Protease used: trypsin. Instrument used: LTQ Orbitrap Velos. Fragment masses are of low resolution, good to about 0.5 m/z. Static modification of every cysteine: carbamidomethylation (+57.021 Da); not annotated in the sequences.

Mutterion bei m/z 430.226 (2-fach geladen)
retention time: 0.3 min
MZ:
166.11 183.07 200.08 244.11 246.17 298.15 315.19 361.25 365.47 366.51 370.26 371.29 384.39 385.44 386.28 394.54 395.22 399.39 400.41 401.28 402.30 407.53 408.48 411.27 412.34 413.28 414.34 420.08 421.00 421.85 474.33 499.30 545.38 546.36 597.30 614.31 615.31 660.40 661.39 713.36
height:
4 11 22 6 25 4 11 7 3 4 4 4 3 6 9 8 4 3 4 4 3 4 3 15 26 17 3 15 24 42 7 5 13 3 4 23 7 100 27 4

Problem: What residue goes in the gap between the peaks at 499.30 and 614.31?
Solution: A residue mass of 115.03, that of aspartate (D), matches the observed gap of 115.01.

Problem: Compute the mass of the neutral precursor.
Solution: The expression (m/z − 1.00728) × 2 evaluates to 858.437 Da.

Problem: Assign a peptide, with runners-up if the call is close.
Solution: AQDAIDVK
Confidence: 0.99
Not ruled out: nothing close

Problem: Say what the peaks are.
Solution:
183.07 → b2-NH3
200.08 → b2
246.17 → y2
298.15 → b3-NH3
315.19 → b3
361.25 → y3
386.28 → b4
474.33 → y4
499.30 → b5
545.38 → y5
546.36 → y5 isotope
597.30 → b6-NH3
614.31 → b6
615.31 → b6 isotope
660.40 → y6
661.39 → y6 isotope
713.36 → b7

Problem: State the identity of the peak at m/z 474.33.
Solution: m/z 474.33 corresponds to y4, i.e. the last 4 residues (IDVK), charge 1+.

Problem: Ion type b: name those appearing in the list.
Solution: b2, b3, b4, b5, b6 and b7.

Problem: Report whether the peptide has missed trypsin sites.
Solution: There are none.

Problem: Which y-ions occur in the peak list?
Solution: y2, y3, y4, y5 and y6.